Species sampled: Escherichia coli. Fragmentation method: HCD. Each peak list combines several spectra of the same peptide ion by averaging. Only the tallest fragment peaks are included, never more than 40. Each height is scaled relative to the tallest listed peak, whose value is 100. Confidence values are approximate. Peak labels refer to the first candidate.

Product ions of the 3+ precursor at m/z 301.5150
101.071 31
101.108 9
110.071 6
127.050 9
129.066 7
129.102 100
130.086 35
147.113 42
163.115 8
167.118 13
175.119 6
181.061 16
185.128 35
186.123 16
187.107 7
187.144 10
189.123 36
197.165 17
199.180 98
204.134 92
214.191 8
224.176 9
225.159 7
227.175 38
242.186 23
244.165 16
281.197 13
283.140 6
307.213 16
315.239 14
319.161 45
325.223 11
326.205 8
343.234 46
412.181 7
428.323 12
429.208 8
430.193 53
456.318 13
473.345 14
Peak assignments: 147.11 is y1 +K, 204.13 is y2 +G, 319.16 is y3 +N(deam), 242.19 is b2 +KI, 343.23 is b3 +T, 456.32 is b4 +L, 129.10 is y1-18, 130.09 is y1-17, 186.12 is y2-18, 187.11 is y2-17, 429.21 is y4-18, 430.19 is y4-17, 224.18 is b2-18, 225.16 is b2-17, 325.22 is b3-18, 326.21 is b3-17, 163.12 is b3-18^2, 101.11 is a1, 214.19 is a2, 315.24 is a3, 428.32 is a4, 101.07 is Q immonium
Shortlist:
1) KITLQN(deam)GK, probability 99%
Mods: deamidation on N6; Theoretical neutral mass: 901.5233 Da; Matched intensity: 62%; Cleavages seen: 6 of 7; Residues the ladder does not order: K1-I2